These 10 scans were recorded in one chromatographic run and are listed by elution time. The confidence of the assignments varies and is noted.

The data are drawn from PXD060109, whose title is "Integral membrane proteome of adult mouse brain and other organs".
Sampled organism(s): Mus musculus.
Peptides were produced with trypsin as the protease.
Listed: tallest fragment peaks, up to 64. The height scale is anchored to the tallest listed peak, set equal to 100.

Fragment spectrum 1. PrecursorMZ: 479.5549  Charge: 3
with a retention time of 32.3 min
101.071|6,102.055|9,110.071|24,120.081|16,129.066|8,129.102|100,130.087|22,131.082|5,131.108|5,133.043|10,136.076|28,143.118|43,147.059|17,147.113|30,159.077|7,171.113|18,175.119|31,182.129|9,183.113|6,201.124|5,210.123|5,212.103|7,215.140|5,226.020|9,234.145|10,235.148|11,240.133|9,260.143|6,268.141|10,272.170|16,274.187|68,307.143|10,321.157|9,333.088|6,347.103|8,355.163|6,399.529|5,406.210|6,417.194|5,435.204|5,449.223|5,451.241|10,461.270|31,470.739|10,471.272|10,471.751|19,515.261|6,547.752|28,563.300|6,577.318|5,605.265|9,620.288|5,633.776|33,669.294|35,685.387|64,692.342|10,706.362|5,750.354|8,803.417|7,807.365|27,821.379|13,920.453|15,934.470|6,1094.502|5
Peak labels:
ion	m/z
y1 +K	147.113
y2 +C[+57.0215]	307.143
y3 +Q	435.204
y4 +K	563.300
y5 +E	692.342
y6 +D	807.365
y7 +L	920.453
y8 +C[+71.0371]	1094.502
y8^2+	547.752
y9^2+ +D	605.265
y10^2+ +G	633.776
y11^2+ +A	669.294
b2 +VA	171.113
y1-18	129.102
y1-17	130.087
y3-18	417.194
b3-18	210.123
a2	143.118
GDC[+71.0371] internal	347.103
imm. Q	101.071
imm. E	102.055
imm. C(cam)	133.043
Rank 1: VAGDC[+71.0371]LDEKQC[+57.0215]K
Match probability: 0.90
Formula: C57H97N17O22S2
Mass error: -0.5 ppm
From protein: Leucine-rich repeat-containing protein 59 (Lrrc59, Q922Q8)
Precursor neutral mass: 1435.643 Da

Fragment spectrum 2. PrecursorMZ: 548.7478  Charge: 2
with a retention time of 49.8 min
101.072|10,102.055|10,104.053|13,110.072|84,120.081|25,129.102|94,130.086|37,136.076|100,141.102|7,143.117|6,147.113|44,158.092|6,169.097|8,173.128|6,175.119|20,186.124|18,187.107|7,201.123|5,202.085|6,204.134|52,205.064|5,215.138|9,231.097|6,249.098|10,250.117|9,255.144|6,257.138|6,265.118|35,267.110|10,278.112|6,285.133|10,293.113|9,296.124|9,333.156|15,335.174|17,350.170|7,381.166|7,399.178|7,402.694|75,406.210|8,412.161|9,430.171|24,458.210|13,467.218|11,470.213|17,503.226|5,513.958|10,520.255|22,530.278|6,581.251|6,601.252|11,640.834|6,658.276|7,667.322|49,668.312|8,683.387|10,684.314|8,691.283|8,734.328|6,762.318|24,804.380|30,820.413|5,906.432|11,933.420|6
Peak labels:
ion	m/z
y1 +K	147.113
y2 +G	204.134
y3 +M	335.174
y4 +A	406.210
y5 +N	520.255
y6 +F	667.322
y7 +H	804.380
y7^2+	402.694
y8 +E	933.420
y8^2+	467.218
b2 +YE	293.113
b3 +H	430.171
b5 +FN	691.283
b6 +A	762.318
y1-18	129.102
y1-17	130.086
y2-18	186.124
y2-17	187.107
y5-17	503.226
y8-18^2+	458.210
b3-18	412.161
a2	265.118
a6	734.328
EH-18 internal	249.098
HF-28 internal	257.138
EH internal	267.110
HF internal	285.133
FNA internal	333.156
HFN internal	399.178
HFNA internal	470.213
imm. E	102.055
imm. M	104.053
imm. H	110.072
imm. F	120.081
imm. Y	136.076
Rank 1: YEHFNAMGK
Match probability: 0.99
Formula: C49H69N13O14S
Mass error: +0.3 ppm
From protein: NADPH--cytochrome P450 reductase (Por, P37040)
Precursor neutral mass: 1095.481 Da

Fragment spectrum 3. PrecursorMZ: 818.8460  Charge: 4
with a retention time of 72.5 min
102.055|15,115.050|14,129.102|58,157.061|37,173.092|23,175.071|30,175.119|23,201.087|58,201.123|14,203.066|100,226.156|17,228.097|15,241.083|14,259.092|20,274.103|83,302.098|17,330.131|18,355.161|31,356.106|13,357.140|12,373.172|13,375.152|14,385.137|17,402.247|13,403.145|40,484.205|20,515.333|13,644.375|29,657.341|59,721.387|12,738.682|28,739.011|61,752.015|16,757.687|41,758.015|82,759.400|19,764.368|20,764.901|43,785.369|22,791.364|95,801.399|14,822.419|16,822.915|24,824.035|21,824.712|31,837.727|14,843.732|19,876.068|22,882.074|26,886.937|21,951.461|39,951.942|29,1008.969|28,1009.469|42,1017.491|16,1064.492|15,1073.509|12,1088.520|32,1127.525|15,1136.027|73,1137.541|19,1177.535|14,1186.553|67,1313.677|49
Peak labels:
ion	m/z
y1 +R	175.119
y3 +LN	402.247
y4 +I	515.333
y5 +E	644.375
y6 +D	759.400
y8 +EE	1017.491
y9 +A	1088.520
y11 +PK	1313.677
y11^2+	657.341
y12^2+ +K	721.387
y13^2+ +S	764.901
y14^2+ +D	822.419
y15^2+ +E	886.937
y16^2+ +E	951.461
y17^2+ +D	1008.969
y21^3+	824.035
y23^3+ +GV	876.068
b2 +SD	203.066
b3 +A	274.103
b4 +E	403.145
y18-17^2+	1064.492
y20-98^2+	1136.027
y21-98^2+	1186.553
b4-18	385.137
a2	175.071
a4	375.152
AE-28 internal	173.092
AE internal	201.087
VT internal	201.123
KP internal	226.156
EE-18 internal	241.083
EE internal	259.092
EDG internal	302.098
AEE internal	330.131
DGVT internal	373.172
imm. E	102.055
y14^2+ iso1	822.915
y17^2+ iso1	1009.469
Rank 1: SDAEEDGVTGS[+79.9663]QDEEDSKPKAEEDEILNR
Match probability: 0.95
Formula: C127H203N36O63P
Mass error: +0.7 ppm
From protein: Calnexin (Canx, P35564)
Precursor neutral mass: 3271.355 Da

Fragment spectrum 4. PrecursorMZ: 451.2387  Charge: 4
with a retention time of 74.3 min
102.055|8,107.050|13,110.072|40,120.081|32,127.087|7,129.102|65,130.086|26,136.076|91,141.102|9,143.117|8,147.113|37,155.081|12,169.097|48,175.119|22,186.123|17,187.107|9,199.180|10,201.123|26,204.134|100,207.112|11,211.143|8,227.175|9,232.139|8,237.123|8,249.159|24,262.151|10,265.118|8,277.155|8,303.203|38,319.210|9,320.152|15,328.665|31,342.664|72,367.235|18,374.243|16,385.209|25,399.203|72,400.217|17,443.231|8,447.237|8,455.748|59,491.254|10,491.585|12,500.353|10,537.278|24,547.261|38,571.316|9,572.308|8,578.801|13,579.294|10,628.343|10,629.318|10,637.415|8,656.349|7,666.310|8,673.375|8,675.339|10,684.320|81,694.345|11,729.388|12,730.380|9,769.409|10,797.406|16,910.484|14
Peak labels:
ion	m/z
y1 +K	147.113
y2 +G	204.134
y3 +V	303.203
y4 +A	374.243
y8	729.388
y12^2+	628.343
b4	547.261
b5 +H	684.320
b5^2+	342.664
b6 +I	797.406
b6^2+	399.203
b7 +L	910.484
b7^2+	455.748
b8^2+ +Y	537.278
b9^2+ +T[-18.0106]	578.801
y1-18	129.102
y1-17	130.086
y2-18	186.123
y2-17	187.107
y6-18	571.316
y6-17	572.308
y7-17	629.318
b5-18	666.310
b7-17^2+	447.237
a6	769.409
IL-28 internal	199.180
IL internal	227.175
LY-28 internal	249.159
LY internal	277.155
imm. H	110.072
imm. F	120.081
imm. Y	136.076
Rank 1: QRFDHILYT[-18.0106]GNTAVGK
Match probability: 0.60
Lower-ranked matches: QRFDHILYTGNT[-18.0106]AVGK [0.30]
Localization is not certain.
Precursor neutral mass: 1800.926 Da

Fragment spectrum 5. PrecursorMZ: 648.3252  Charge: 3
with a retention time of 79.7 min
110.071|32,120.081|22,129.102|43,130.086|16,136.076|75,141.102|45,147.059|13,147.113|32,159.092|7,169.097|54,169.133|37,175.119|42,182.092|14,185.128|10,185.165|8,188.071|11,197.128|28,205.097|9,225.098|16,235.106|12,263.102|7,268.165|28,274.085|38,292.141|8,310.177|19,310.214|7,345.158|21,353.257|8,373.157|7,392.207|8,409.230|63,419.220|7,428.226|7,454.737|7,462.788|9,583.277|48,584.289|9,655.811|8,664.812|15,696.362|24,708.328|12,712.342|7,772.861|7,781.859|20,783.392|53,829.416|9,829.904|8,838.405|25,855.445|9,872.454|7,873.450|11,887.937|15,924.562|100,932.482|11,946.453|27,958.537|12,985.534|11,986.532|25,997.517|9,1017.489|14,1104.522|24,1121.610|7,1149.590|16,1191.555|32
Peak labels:
ion	m/z
y1 +R	175.119
y3 +PH	409.230
y4 +C[+71.0371]	583.277
y4^2+	292.141
y5 +L	696.362
y6 +S	783.392
y7 +Y	946.453
y8 +A	1017.489
y9 +S	1104.522
y10 +S	1191.555
y11^2+ +H	664.812
y12^2+ +S	708.328
y13^2+ +F	781.859
y14^2+ +I	838.405
y15^2+ +V	887.937
b2 +AP	169.097
b3 +V	268.165
b10	997.517
y11-18^2+	655.811
y13-18^2+	772.861
b9-18^2+	454.737
a2	141.102
PV-28 internal	169.133
PV internal	197.128
SH internal	225.098
FS internal	235.106
PVI internal	310.214
imm. H	110.071
imm. F	120.081
imm. Y	136.076
Rank 1: APVIFSHSSAYSLC[+71.0371]PHR
Match probability: 0.90
Formula: C87H131N25O24S
Mass error: +0.9 ppm
From protein: Dipeptidase 1 (Dpep1, P31428)
Precursor neutral mass: 1941.954 Da

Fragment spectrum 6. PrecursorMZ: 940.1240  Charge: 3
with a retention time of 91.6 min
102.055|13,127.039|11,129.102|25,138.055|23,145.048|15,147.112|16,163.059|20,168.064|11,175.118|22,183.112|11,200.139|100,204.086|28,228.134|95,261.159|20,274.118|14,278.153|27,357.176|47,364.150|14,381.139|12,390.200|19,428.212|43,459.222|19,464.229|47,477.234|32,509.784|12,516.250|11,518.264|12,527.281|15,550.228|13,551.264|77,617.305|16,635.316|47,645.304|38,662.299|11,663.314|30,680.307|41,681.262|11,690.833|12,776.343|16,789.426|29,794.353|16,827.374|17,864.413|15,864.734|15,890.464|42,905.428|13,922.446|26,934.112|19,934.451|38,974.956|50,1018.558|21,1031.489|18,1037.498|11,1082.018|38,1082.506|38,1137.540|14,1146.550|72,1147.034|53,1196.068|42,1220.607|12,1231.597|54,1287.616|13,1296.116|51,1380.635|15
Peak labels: none made
Rank 1: unassigned
Precursor neutral mass: 2817.350 Da

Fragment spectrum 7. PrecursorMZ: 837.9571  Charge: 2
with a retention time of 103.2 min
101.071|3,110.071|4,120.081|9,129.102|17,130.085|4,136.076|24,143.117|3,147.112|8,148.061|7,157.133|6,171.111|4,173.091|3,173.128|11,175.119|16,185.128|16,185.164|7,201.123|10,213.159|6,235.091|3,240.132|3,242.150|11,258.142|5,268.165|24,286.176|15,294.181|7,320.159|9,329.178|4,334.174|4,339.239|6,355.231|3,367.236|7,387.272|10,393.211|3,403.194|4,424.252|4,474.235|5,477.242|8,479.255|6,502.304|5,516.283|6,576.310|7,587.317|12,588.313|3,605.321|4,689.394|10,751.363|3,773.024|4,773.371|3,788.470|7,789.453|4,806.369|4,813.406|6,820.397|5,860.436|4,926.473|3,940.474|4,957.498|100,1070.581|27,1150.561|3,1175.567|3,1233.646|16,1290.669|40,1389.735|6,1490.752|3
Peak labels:
ion	m/z
y1 +R	175.119
y3 +VL	387.272
y8	957.498
y8^2+	479.255
y9 +L	1070.581
y10 +Y	1233.646
y11 +G	1290.669
y12 +V	1389.735
b2 +IA	185.128
b3 +T	286.176
y8-17	940.474
b3-18	268.165
b4-18	367.236
b5-18	424.252
b6-18	587.317
a2	157.133
AT internal	173.091
TV-28 internal	173.128
VL-28 internal	185.164
TV internal	201.123
VL internal	213.159
TVG-18 internal	240.132
TVG internal	258.142
VGY internal	320.159
GYL internal	334.174
imm. Q	101.071
imm. Y	136.076
Rank 1: IATVGYLPTQQ[+0.9840]DVLR
Match probability: 0.55
Lower-ranked matches: IATVGYLPTQ[+0.9840]QDVLR [0.40]
Localization is not certain.
From protein: Guanine nucleotide-binding protein subunit alpha-11 (Gna11, P21278)
Precursor neutral mass: 1673.900 Da

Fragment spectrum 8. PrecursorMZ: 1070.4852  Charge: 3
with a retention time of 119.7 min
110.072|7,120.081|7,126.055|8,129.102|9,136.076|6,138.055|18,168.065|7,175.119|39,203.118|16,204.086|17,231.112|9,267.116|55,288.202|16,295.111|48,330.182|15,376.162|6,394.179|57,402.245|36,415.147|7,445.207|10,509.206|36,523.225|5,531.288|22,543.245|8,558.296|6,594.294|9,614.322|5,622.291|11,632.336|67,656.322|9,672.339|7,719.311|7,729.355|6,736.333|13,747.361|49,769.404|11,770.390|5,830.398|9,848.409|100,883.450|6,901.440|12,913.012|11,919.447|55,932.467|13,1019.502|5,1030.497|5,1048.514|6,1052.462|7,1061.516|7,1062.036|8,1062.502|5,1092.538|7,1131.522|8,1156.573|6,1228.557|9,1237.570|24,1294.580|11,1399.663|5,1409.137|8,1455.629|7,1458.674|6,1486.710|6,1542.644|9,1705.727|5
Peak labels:
ion	m/z
y1 +R	175.119
y2 +I	288.202
y3 +N	402.245
y4 +E	531.288
y5 +T	632.336
y6 +D	747.361
y7 +T	848.409
y8 +A	919.447
y12	1455.629
y13 +S	1542.644
y17^2+	1030.497
y19^2+ +SD	1131.522
y21^2+ +PD	1237.570
y22^2+ +N	1294.580
b2 +M[+15.9949]F	295.111
b3 +V	394.179
b4 +D	509.206
b5 +L	622.291
b6 +N	736.333
y5-18	614.322
y6-18	729.355
y7-18	830.398
y8-18	901.440
y21-18^2+	1228.557
b2-64	231.112
b3-64	330.182
b4-64	445.207
b5-64	558.296
b6-64	672.339
b6-17	719.311
a2	267.116
a5	594.294
PDSD internal	415.147
PDSDKI internal	656.322
imm. H	110.072
imm. F	120.081
imm. Y	136.076
Rank 1: M[+15.9949]FVDLNPDSDKIIYSHFTC[+47.9847]ATDTENIR
Match probability: 0.85
Formula: C137H209N35O50S2
Mass error: +0.3 ppm
Precursor neutral mass: 3208.434 Da

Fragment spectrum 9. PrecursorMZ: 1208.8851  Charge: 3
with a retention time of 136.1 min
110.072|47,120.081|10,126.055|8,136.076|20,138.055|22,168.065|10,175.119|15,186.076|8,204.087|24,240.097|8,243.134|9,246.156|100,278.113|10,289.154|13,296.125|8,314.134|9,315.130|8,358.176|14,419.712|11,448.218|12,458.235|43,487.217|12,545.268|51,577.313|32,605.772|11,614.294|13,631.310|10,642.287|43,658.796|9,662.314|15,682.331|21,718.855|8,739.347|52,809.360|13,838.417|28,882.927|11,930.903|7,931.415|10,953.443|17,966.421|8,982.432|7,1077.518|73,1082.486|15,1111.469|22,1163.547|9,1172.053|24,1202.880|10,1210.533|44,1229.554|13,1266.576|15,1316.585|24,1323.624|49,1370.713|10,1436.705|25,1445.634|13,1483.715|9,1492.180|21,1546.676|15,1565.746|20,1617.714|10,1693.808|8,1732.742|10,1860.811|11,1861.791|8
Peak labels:
ion	m/z
y1 +R	175.119
y2 +A	246.156
y4 +PD	458.235
y5 +S	545.268
y6 +H	682.331
y8 +VG	838.417
y8^2+	419.712
y9 +D	953.443
y10 +E	1082.486
y11 +F	1229.554
y12 +S	1316.585
y12^2+	658.796
y13 +E	1445.634
y14 +T	1546.676
y15 +A	1617.714
y15^2+	809.360
y16 +D	1732.742
y18 +GA	1860.811
y18^2+	930.903
y19^2+ +A	966.421
y29^2+	1492.180
b2 +[+27.9949]-FL	289.154
b5 +SEH	642.287
b6 +P	739.347
b9 +GGE	982.432
b10 +E	1111.469
b11 +V	1210.533
b11^2+	605.772
b12 +L	1323.624
b12^2+	662.314
b13 +L	1436.705
b13^2+	718.855
b14 +E	1565.746
b15 +Q	1693.808
b16^2+ +A	882.927
b3-18	358.176
b4-18	487.217
a5	614.294
p-18^3+	1202.880
LE internal	243.134
AGAD internal	315.130
imm. H	110.072
imm. F	120.081
Rank 1: [+27.9949]-FLSEHPGGEEVLLEQAGADATESFEDVGHSPDAR
Match probability: 0.55
Lower-ranked matches: FLS[+27.9949]EHPGGEEVLLEQAGADATESFEDVGHSPDAR [0.10]
Localization is not certain.
Precursor neutral mass: 3623.633 Da

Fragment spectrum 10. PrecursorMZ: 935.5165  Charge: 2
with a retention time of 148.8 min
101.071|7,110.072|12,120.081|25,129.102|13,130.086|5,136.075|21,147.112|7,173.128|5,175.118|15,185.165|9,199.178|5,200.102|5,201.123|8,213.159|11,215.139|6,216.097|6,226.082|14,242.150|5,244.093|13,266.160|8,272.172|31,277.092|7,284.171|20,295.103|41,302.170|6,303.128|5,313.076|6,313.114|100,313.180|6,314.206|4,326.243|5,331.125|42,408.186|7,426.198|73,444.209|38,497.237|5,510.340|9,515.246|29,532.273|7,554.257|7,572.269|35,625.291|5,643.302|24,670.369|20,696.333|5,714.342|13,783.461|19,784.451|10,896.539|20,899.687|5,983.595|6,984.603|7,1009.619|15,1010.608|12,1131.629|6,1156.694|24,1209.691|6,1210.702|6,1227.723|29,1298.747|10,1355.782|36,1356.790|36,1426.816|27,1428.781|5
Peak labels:
ion	m/z
y1 +K	147.112
y2 +H	284.171
y4 +LL	510.340
y5 +C[+57.0215]	670.369
y6 +L	783.461
y7 +L	896.539
y8 +L	1009.619
y9 +F	1156.694
y10 +A	1227.723
y11 +A	1298.747
y12 +G	1355.782
y13 +A	1426.816
b2 +[+27.9949]-NT	244.093
b3 +S	331.125
b4 +L	444.209
b5 +A	515.246
b6 +G	572.269
b7 +A	643.302
b8 +A	714.342
y1-18	129.102
y1-17	130.086
y2-18	266.160
y10-17	1210.702
b2-18	226.082
b3-18	313.114
b4-18	426.198
b5-18	497.237
b6-18	554.257
b7-18	625.291
b8-18	696.333
a2	216.097
a3	303.128
SL-28 internal	173.128
AGA internal	200.102
SL internal	201.123
LAG internal	242.150
TSL internal	302.170
imm. H	110.072
imm. F	120.081
y12 iso1	1356.790
Rank 1: [+27.9949]-NTSLAGAAFLLLC[+57.0215]LLHK
Match probability: 0.85
Formula: C85H140N22O23S
Mass error: +0.1 ppm
Precursor neutral mass: 1869.018 Da